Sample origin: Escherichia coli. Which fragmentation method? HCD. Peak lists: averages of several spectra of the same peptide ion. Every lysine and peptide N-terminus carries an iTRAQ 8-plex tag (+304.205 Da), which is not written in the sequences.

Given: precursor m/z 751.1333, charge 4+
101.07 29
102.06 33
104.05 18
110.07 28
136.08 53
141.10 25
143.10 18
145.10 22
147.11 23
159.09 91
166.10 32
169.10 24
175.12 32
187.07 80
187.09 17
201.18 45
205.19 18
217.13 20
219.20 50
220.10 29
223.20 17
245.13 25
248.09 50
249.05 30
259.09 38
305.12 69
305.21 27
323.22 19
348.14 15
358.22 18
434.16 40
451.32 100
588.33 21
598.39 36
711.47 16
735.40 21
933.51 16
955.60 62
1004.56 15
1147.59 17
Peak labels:
y1	451.32
b3	588.33
b4	735.40
imm. Q	101.07
imm. E	102.06
imm. M	104.05
imm. Y	136.08
whole tag	305.21
Top candidate: GPEFLDDLQGMFAFALYDSEK, toss-up